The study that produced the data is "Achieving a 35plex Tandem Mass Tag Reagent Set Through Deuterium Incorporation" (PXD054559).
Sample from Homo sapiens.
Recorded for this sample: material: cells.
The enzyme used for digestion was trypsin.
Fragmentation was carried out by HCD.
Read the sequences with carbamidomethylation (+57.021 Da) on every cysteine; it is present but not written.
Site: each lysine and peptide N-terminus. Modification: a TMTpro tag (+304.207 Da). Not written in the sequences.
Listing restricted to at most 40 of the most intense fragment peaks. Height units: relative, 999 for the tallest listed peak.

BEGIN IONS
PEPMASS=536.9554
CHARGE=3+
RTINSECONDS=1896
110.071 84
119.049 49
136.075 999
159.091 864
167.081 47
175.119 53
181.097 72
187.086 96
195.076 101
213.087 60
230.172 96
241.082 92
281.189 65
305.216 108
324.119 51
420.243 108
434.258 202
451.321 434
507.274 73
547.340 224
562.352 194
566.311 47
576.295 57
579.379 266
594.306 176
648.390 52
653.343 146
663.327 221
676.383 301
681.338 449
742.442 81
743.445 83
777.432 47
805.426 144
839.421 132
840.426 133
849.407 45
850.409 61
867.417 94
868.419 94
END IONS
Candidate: DSSSWYQK, 0.99
Modified residues: only the fixed ones
Share of listed intensity explained: 70%
Bonds covered: 7 of 7
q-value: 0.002
Protein match: Inositol polyphosphate 5-phosphatase OCRL (OCRL, Q01968)
Location: 128-135
Species: Homo sapiens
Observed mass: 1607.844 Da
Order taken from the database: none
Fragment ions: y1 +K (451.321), y2 +Q (579.379), y3 +Y (742.442), b1 +D (420.243), b2 +S (507.274), b3 +S (594.306), b4 +S (681.338), b5 +W (867.417), y2-NH3 (562.352), b3-H2O (576.295), b4-H2O (663.327), b5-H2O (849.407), a3 (566.311), a4 (653.343), a5 (839.421), Imm-Y (136.075), Imm-W (159.091), intact tag (305.216), a5 iso1 (840.426), b5 iso1 (868.419)